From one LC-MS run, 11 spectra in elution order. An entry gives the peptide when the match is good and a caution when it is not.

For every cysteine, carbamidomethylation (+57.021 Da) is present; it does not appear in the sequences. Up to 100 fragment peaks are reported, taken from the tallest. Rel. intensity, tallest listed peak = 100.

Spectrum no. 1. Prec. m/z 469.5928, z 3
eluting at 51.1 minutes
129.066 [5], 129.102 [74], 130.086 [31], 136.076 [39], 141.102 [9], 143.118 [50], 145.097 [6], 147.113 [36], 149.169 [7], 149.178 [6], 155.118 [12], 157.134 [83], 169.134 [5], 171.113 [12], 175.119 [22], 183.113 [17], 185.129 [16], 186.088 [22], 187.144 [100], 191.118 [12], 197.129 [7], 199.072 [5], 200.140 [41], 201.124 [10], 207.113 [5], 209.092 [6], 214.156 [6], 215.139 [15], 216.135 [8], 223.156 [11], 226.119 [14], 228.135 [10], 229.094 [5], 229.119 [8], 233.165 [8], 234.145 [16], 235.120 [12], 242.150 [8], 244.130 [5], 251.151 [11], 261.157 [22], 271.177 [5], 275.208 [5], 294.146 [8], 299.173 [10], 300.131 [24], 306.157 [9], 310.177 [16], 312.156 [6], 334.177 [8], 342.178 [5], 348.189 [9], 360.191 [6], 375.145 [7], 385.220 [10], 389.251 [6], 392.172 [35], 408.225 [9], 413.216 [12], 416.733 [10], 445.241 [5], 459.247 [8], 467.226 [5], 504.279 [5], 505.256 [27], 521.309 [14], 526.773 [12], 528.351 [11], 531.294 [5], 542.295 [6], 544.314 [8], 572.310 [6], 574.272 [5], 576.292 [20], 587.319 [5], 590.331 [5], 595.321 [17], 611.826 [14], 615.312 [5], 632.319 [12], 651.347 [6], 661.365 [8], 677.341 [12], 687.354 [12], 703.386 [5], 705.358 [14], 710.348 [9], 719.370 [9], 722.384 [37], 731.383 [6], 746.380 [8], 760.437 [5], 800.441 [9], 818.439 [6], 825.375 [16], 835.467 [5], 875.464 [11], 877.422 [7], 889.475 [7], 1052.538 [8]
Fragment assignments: 129.102 (y1-H2O) | 130.086 (y1-NH3) | 136.076 (imm(Y)) | 147.113 (y1) | 157.134 (a2) | 185.129 (b2) | 214.156 (a3) | 216.135 (y2-H2O) | 234.145 (y2) | 242.150 (b3) | 334.177 (GIY internal) | 348.189 (y3) | 445.241 (y8(2+)) | 526.773 (y9(2+)) | 587.319 (b11(2+)) | 611.826 (y11(2+)) | 818.439 (y7) | 889.475 (y8) | 1052.538 (y9)
Best hit: AIGIYAK[Methyl]NVDNSK (confidence 45%); or AIGIYAKNVD[Methyl]NSK (confidence 35%)
The site of the modification is ambiguous.
Observed mass: 1405.757 Da

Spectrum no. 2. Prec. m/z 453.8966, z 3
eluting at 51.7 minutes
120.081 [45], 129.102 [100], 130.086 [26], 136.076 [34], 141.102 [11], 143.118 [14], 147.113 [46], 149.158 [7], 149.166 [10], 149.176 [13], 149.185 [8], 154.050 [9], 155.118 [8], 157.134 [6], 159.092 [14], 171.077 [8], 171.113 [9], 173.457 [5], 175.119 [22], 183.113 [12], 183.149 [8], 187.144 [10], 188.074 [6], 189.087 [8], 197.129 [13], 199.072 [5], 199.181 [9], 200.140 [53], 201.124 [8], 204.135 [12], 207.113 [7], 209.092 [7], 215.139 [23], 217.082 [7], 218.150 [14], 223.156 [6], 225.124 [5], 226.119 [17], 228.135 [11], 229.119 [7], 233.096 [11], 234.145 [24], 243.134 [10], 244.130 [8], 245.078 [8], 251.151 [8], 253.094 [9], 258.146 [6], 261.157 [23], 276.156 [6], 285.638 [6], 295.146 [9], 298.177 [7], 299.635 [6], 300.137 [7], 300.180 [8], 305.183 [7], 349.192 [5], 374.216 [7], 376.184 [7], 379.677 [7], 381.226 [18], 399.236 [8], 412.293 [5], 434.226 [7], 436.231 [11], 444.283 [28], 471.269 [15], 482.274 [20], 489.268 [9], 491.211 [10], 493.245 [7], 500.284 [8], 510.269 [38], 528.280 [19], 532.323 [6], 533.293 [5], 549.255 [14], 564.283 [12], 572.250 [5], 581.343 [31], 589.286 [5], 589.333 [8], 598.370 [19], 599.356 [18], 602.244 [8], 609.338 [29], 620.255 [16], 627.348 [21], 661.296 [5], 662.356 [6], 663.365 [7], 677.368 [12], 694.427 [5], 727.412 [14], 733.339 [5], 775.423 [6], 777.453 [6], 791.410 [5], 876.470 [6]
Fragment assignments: 129.102 (y1-H2O) | 130.086 (y1-NH3) | 147.113 (y1) | 215.139 (a2) | 225.124 (b2-H2O) | 243.134 (b2) | 244.130 (y2-NH3) | 261.157 (y2) | 376.184 (y3) | 381.226 (b3-H2O) | 399.236 (b3) | 491.211 (y4) | 500.284 (a4) | 510.269 (b4-H2O) | 528.280 (b4) | 599.356 (a5) | 602.244 (y5-H2O) | 609.338 (b5-H2O) | 620.255 (y5) | 627.348 (b5) | 733.339 (y6)
Best hit: ELREVLEDN[Deamidated]NK (confidence 95%); or ELREVLEDNN[Deamidated]K (confidence 5%)
The site of the modification is ambiguous.
PTMs: deamidation on N9
Intensity explained: 34%
Bonds covered: 9 of 10
Protein's organism: Fusobacterium nucleatum
Observed mass: 1358.668 Da

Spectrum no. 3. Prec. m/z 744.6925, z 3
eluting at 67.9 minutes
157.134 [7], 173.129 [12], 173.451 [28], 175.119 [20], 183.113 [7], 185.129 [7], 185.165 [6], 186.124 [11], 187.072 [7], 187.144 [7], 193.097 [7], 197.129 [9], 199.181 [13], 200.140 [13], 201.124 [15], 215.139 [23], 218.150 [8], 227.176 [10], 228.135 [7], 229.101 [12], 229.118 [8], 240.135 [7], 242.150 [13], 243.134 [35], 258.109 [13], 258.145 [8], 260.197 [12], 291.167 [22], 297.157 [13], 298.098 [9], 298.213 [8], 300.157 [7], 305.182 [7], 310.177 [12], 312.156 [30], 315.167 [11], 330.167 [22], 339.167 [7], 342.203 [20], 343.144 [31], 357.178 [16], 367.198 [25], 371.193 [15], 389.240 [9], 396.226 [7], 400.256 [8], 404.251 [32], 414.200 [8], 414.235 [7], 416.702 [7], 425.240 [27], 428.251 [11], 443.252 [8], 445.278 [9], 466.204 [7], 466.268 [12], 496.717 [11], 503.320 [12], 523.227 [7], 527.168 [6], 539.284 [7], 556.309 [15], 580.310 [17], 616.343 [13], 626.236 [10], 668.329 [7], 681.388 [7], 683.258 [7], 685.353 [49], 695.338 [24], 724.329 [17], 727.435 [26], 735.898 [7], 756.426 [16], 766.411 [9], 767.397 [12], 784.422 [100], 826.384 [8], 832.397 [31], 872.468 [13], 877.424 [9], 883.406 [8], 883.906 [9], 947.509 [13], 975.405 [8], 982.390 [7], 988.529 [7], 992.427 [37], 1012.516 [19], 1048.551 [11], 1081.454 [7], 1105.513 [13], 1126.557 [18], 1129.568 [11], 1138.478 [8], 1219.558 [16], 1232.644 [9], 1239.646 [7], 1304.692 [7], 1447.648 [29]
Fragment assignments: 186.124 (b2) | 187.072 (GE internal) | 197.129 (VP internal) | 200.140 (NI-CO internal) | 201.124 (EV-CO internal) | 215.139 (EL-CO internal) | 228.135 (NI internal) | 229.101 (PM internal) | 229.118 (EV internal) | 242.150 (LQ internal) | 243.134 (EL internal) | 258.109 (QE internal) | 297.157 (b3-H2O) | 298.098 (CH internal) | 300.157 (GEL internal) | 310.177 (y2) | 315.167 (b3) | 339.167 (y6-H2O(2+)) | 343.144 (PMN internal) | 357.178 (QEV internal) | 367.198 (y3) | 371.193 (ELQ internal) | 400.256 (a4) | 416.702 (y7(2+)) | 428.251 (b4) | 466.204 (HDNV internal) | 466.268 (y4) | 496.717 (y8(2+)) | 527.168 (CHDN internal) | 539.284 (b5-NH3) | 556.309 (b5) | 580.310 (y5) | 668.329 (b6-NH3) | 685.353 (b6) | 695.338 (y6) | 724.329 (y12(2+)) | 756.426 (a7) | 766.411 (b7-H2O) | 767.397 (b7-NH3) | 784.422 (b7) | 826.384 (b14(2+)) | 832.397 (y7) | 883.406 (b15(2+)) | 883.906 (b15(2+) iso1) | 975.405 (y8-NH3) | 992.427 (y8) | 1012.516 (b9) | 1105.513 (y9) | 1126.557 (b10) | 1219.558 (y10) | 1239.646 (b11) | 1447.648 (y12)
Best hit: KGELQEVPMNICHDNVGYK picked at isotope +1 (confidence 99%)
PTMs: only the fixed ones
Intensity explained: 60%
Bonds covered: 15 of 18
Protein's organism: Fusobacterium nucleatum
Observed mass: 2231.056 Da (M+1 peak)

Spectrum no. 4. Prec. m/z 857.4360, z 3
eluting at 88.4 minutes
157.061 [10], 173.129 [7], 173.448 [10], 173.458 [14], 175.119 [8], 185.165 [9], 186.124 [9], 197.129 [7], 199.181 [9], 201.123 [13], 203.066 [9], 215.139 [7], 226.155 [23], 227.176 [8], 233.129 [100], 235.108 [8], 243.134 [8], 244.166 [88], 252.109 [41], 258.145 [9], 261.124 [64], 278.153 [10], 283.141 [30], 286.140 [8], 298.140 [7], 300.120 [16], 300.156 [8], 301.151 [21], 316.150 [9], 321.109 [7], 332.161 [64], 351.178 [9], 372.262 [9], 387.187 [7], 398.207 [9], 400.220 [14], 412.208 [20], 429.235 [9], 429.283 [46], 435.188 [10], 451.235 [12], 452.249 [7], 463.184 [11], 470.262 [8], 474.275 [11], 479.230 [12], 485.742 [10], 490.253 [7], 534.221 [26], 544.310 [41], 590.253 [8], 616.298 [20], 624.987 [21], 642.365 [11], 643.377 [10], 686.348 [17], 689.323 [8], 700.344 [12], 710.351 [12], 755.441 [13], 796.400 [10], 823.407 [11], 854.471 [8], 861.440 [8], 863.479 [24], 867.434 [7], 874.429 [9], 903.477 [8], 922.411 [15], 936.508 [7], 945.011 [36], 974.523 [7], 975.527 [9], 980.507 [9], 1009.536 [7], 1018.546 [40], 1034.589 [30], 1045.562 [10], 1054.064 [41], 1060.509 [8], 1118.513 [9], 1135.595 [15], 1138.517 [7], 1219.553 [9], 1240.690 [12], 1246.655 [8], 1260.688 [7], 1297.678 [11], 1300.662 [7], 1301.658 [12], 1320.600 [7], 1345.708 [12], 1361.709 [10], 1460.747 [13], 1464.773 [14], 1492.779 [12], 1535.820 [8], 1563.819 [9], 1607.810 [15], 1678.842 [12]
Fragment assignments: 203.066 (b2) | 226.155 (y2-H2O) | 244.166 (y2) | 283.141 (QTA-H2O internal) | 300.120 (b3) | 301.151 (QTA internal) | 332.161 (PYA internal) | 372.262 (y3) | 400.220 (VN[Deamidated]GK internal) | 429.283 (y4) | 435.188 (a4) | 463.184 (b4) | 479.230 (PYAF internal) | 534.221 (b5) | 544.310 (y5) | 643.377 (y6) | 755.441 (y14(2+)) | 854.471 (y16-H2O(2+)) | 863.479 (y16(2+)) | 945.011 (y17(2+)) | 1009.536 (y18-H2O(2+)) | 1018.546 (y18(2+)) | 1054.064 (y19(2+)) | 1135.595 (y20(2+)) | 1240.690 (y12)
Best hit: SDPYAFYSELRPQTASIVN[Deamidated]GKPK picked at isotope +1 (confidence 70%)
Observed mass: 2569.286 Da (M+1 peak)

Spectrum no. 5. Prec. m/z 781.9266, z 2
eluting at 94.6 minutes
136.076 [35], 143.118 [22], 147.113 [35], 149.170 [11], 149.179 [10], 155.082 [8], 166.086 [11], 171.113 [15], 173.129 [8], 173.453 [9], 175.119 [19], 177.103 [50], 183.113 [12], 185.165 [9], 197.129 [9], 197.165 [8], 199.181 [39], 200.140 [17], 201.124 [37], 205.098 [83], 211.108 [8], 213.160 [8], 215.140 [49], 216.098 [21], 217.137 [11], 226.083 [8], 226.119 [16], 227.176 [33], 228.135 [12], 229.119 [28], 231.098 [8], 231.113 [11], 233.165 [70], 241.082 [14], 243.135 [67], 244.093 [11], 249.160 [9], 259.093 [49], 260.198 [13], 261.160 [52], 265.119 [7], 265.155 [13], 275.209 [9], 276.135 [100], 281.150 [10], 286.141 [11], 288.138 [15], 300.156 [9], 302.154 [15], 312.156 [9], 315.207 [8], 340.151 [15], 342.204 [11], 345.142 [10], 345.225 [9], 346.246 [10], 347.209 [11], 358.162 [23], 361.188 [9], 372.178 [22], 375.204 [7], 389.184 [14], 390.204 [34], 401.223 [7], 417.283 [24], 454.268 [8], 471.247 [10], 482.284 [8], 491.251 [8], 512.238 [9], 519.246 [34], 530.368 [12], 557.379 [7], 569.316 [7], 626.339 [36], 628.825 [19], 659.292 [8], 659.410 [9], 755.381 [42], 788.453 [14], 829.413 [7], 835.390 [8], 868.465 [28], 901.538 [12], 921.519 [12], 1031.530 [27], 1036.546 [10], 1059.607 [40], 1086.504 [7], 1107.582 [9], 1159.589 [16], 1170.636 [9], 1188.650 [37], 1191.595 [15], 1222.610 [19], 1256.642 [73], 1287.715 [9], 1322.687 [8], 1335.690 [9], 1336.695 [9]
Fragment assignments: 136.076 (imm(Y)) | 175.119 (y1) | 199.181 (a2) | 227.176 (b2) | 557.379 (y5) | 921.519 (y8) | 1036.546 (y9) | 1107.582 (y10) | 1222.610 (y11) | 1335.690 (y12) | 1336.695 (y12 iso1)
Best hit: ILIDADNSYGVIIR picked at isotope +1 (confidence 85%)
PTMs: none
Intensity explained: 10%
Bonds covered: 7 of 13
Protein's organism: Fusobacterium nucleatum
Observed mass: 1561.839 Da (M+1 peak)

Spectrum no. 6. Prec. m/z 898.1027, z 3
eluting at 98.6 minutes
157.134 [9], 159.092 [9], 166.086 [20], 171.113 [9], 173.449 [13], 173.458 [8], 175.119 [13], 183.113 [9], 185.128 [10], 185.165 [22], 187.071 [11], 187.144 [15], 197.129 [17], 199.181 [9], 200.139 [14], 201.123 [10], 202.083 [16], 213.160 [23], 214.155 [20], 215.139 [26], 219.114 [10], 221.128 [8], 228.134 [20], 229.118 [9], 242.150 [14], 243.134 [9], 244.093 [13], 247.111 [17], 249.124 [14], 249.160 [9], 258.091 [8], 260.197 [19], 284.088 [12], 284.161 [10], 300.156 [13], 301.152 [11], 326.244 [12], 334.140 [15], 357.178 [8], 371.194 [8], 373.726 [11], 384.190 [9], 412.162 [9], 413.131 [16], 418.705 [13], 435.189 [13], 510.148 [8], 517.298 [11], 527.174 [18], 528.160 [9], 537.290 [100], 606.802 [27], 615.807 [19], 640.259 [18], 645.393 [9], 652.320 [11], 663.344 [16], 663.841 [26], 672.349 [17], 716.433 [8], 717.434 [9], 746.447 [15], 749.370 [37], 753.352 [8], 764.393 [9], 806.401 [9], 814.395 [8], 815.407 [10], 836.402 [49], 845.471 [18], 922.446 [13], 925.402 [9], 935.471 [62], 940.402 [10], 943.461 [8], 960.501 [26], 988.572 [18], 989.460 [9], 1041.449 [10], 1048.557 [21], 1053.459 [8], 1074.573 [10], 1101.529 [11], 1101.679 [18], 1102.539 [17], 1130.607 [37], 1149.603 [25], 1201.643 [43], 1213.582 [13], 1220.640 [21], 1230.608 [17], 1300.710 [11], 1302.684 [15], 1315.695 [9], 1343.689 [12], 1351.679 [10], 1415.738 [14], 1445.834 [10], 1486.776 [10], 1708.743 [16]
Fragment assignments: 228.134 (VAG internal) | 242.150 (AGI internal) | 260.197 (y2) | 284.088 (b3-H2O) | 301.152 (SNV internal) | 334.140 (FAD internal) | 357.178 (ENI internal) | 371.194 (QEL internal) | 413.131 (b4-H2O) | 435.189 (TFAD internal) | 517.298 (y4) | 527.174 (b5-H2O) | 528.160 (b5-NH3) | 537.290 (y9(2+)) | 640.259 (b6-H2O) | 645.393 (y5) | 716.433 (y6) | 845.471 (y7) | 940.402 (b9-H2O) | 960.501 (y8) | 1041.449 (b10-H2O) | 1074.573 (y20(2+)) | 1130.607 (y10) | 1201.643 (y11) | 1300.710 (y12) | 1415.738 (y13) | 1486.776 (y14)
Best hit: EN[Deamidated]GENISNVTFADVAGIDEAKQELK (confidence 95%)
PTMs: deamidation on N2
Intensity explained: 32%
Bonds covered: 13 of 24
Protein's organism: Fusobacterium nucleatum
Observed mass: 2691.286 Da

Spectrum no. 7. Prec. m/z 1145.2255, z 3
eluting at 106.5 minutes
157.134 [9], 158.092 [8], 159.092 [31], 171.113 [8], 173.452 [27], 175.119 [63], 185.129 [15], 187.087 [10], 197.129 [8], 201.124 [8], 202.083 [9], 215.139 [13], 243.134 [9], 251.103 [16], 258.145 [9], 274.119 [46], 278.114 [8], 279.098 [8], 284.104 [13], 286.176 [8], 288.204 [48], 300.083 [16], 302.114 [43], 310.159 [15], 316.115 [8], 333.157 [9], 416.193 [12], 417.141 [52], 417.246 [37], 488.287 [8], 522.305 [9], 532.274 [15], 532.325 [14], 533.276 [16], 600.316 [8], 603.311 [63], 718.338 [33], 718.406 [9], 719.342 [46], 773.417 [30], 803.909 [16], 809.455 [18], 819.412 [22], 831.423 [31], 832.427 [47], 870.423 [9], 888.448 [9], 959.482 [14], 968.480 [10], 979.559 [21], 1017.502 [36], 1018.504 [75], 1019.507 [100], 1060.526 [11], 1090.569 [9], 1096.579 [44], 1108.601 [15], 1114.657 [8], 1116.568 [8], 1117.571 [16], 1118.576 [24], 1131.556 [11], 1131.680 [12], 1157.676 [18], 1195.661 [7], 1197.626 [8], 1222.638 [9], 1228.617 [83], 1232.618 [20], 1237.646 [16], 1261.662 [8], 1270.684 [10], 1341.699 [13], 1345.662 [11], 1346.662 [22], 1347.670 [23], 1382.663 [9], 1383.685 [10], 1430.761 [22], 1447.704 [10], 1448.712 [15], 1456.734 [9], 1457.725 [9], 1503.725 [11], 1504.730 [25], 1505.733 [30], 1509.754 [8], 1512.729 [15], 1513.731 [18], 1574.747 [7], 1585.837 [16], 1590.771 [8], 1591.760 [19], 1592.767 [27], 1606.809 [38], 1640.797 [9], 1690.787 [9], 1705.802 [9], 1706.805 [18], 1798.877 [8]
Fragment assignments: 158.092 (y1-NH3) | 159.092 (imm(W)) | 175.119 (y1) | 288.204 (y2) | 522.305 (y4) | 803.909 (y15(2+)) | 809.455 (y7) | 979.559 (y9) | 1108.601 (y10) | 1131.556 (b9) | 1237.646 (y11) | 1509.754 (y14) | 1606.809 (y15) | 1640.797 (b14)
Best hit: LNNNYQLRN[Deamidated]GAFAYWPGSQEEGISTVYAIR picked at isotope +1 (confidence 35%); or LN[Deamidated]NNYQLRNGAFAYWPGSQEEGISTVYAIR picked at isotope +1 (confidence 20%); or LNNN[Deamidated]YQLRNGAFAYWPGSQEEGISTVYAIR picked at isotope +1 (confidence 15%); or LNN[Deamidated]NYQLRNGAFAYWPGSQEEGISTVYAIR picked at isotope +1 (confidence 15%)
Protein's organism: Fusobacterium nucleatum
Observed mass: 3432.655 Da (M+1 peak)

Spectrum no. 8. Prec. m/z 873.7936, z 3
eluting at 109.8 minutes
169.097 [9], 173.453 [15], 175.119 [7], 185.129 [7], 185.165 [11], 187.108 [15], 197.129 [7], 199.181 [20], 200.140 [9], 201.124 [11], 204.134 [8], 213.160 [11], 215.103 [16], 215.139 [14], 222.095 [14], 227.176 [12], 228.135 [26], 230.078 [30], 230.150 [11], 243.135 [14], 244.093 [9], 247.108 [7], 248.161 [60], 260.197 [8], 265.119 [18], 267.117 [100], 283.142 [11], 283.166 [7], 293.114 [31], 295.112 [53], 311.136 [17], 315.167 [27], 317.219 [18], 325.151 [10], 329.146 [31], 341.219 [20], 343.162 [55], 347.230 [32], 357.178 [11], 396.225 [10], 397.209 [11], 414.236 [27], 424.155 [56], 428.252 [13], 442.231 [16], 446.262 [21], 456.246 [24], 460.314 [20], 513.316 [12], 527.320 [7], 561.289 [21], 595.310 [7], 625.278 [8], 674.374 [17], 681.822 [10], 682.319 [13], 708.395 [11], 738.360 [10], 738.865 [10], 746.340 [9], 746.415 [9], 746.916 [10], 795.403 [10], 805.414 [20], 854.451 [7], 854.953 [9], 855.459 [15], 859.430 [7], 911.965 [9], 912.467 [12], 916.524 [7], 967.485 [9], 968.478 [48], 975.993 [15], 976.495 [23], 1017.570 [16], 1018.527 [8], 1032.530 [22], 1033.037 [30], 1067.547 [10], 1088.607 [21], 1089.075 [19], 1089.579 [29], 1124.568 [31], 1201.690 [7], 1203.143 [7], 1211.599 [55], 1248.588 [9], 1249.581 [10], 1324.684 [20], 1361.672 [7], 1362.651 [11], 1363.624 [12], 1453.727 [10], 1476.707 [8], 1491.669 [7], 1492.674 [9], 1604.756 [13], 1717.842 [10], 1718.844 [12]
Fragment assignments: 187.108 (a2) | 215.103 (b2) | 228.135 (GGI internal) | 230.078 (DGG internal) | 230.150 (y2-H2O) | 248.161 (y2) | 311.136 (b4-H2O) | 329.146 (b4) | 341.219 (GGIL internal) | 343.162 (DGGI internal) | 347.230 (y3) | 357.178 (IQD internal) | 414.236 (a5) | 442.231 (b5) | 460.314 (y4) | 746.916 (y12(2+)) | 795.403 (y13-H2O(2+)) | 854.953 (y14(2+)) | 855.459 (y14(2+) iso1) | 912.467 (y15(2+)) | 967.485 (y16-H2O(2+)) | 976.495 (y16(2+)) | 1033.037 (y17(2+)) | 1089.579 (y18(2+)) | 1203.143 (y21(2+))
Best hit: VDGGILIQDTDNRLYEN[Deamidated]LEIVTK (confidence 50%); or VDGGILIQDTDN[Deamidated]RLYENLEIVTK (confidence 40%)
The site of the modification is ambiguous.
Protein's organism: Fusobacterium nucleatum
Observed mass: 2618.359 Da

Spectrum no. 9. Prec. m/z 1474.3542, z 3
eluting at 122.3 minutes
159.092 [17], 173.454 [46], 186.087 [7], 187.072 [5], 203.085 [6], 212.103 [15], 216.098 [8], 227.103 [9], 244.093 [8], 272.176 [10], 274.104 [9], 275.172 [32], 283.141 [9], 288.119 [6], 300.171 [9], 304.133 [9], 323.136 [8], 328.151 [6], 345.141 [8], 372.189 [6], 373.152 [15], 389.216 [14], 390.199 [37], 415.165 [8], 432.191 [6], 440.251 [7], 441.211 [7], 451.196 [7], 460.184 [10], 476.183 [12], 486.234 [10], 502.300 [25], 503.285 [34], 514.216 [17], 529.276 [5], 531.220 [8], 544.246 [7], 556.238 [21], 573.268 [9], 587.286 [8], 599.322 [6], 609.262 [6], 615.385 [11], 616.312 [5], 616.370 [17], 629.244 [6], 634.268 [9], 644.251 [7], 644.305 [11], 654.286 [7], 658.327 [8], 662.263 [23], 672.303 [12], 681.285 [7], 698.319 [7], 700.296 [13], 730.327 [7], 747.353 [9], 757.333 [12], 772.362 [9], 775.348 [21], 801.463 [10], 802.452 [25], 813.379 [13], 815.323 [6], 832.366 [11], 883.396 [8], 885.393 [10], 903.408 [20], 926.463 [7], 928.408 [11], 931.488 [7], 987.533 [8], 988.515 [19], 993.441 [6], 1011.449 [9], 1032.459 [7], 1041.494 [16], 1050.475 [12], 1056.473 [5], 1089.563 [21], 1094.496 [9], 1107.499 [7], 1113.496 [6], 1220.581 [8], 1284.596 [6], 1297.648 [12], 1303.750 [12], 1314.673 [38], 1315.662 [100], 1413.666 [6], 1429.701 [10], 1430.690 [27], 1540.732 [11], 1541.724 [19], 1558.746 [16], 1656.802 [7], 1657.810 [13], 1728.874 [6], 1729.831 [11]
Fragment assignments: 159.092 (imm(W)) | 203.085 (b2) | 216.098 (ASG internal) | 274.104 (SGE internal) | 275.172 (y3) | 283.141 (PNA internal) | 288.119 (TDA internal) | 304.133 (TMA internal) | 328.151 (TEP internal) | 345.141 (ASGE internal) | 372.189 (y4-NH3) | 373.152 (GEW internal) | 389.216 (y4) | 432.191 (QTMA internal) | 441.211 (PNAGT internal) | 460.184 (SGEW internal) | 476.183 (b5) | 486.234 (GEWI internal) | 502.300 (y5) | 514.216 (PETGE internal) | 556.238 (PNAGTD internal) | 615.385 (y6) | 634.268 (a6) | 644.251 (b6-H2O) | 662.263 (b6) | 700.296 (PETGEW internal) | 747.353 (a7) | 757.333 (b7-H2O) | 775.348 (b7) | 801.463 (y7) | 832.366 (b8) | 885.393 (b9-H2O) | 903.408 (b9) | 987.533 (y9) | 1032.459 (b10-H2O) | 1050.475 (b10) | 1107.499 (b11) | 1220.581 (b12) | 1297.648 (y12-NH3) | 1314.673 (y12) | 1429.701 (y13) | 1540.732 (y14-NH3) | 1541.724 (y30-NH3(2+))
Best hit: MASGEWIGAFGLTEPNAGTDAAGQQTMAVQDPETGEWILNGAK picked at isotope +1 (confidence 90%)
PTMs: none
Intensity explained: 42%
Bonds covered: 17 of 42
Observed mass: 4420.041 Da (M+1 peak)

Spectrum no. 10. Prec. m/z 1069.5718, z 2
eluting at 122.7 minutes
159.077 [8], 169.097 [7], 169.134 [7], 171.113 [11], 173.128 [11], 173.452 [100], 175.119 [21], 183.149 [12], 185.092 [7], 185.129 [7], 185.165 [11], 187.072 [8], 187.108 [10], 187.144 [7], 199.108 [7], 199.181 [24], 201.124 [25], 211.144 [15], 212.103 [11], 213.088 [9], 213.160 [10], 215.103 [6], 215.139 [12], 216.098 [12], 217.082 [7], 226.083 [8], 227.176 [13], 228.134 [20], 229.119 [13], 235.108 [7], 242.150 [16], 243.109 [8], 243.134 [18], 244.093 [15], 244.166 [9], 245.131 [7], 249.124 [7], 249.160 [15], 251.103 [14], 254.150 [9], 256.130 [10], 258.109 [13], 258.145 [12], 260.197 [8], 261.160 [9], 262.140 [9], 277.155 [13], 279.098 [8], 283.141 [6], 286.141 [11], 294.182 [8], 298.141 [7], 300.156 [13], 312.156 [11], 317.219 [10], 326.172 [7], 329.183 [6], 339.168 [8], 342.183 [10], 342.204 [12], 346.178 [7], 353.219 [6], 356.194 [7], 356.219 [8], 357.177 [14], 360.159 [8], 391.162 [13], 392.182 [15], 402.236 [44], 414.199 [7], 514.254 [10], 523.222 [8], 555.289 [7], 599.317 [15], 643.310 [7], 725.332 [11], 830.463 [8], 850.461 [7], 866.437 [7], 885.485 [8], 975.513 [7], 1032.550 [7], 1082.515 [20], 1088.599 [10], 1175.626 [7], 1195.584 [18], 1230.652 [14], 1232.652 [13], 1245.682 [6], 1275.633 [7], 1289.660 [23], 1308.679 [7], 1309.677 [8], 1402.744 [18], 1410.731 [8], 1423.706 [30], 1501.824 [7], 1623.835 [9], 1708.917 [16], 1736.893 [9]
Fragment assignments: 215.139 (a2) | 243.134 (b2) | 329.183 (a3) | 339.168 (b3-H2O) | 357.177 (b3) | 402.236 (y4) | 830.463 (y8) | 866.437 (b7-H2O) | 1082.515 (b9) | 1195.584 (b10) | 1308.679 (b11) | 1309.677 (b11 iso1) | 1423.706 (b12) | 1623.835 (b14) | 1708.917 (a15) | 1736.893 (b15)
Best hit: ELNERLES[Dehydrated]EIIDISLPGTK (confidence 30%); or ELNERLE[Dehydrated]SEIIDISLPGTK (confidence 20%); or ELNE[Dehydrated]RLESEIIDISLPGTK (confidence 20%); or ELNERLESE[Dehydrated]IIDISLPGTK (confidence 15%)
The site of the modification is ambiguous.
Protein's organism: Fusobacterium nucleatum
Observed mass: 2137.129 Da

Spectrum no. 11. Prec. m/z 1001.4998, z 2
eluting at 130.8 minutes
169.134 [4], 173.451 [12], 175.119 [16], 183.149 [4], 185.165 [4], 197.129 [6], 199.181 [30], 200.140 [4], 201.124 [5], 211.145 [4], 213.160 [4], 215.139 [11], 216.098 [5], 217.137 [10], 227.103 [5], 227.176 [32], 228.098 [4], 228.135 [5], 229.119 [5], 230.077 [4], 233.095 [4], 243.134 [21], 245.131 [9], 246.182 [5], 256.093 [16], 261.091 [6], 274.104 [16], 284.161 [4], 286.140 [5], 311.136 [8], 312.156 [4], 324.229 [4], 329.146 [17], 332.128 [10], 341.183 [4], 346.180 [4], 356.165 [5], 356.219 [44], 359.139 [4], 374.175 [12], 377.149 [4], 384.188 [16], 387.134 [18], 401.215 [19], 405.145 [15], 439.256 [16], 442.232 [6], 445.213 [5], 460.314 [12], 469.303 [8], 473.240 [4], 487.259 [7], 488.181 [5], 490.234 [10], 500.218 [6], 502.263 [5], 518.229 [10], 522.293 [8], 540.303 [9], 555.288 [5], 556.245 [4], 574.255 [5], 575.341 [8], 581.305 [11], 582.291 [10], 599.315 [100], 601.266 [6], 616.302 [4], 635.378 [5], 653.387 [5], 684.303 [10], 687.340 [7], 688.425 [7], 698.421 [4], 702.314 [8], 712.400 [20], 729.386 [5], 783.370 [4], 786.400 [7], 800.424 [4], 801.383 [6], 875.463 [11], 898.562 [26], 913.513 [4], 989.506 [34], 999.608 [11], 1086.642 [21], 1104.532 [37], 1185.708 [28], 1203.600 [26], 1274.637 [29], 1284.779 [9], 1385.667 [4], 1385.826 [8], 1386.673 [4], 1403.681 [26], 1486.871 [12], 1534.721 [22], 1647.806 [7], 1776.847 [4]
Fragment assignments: no ion series assigned
Best hit: unassigned
Observed mass: 2000.985 Da

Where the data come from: Biological source: Fusobacterium nucleatum subsp. nucleatum ATCC 23726. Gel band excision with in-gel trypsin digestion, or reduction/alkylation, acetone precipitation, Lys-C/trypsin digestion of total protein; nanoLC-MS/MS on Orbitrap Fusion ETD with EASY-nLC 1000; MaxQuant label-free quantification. Enzymatic digestion was performed using trypsin. The peptide ions were fragmented by HCD; the mass spectrometer was Orbitrap Fusion.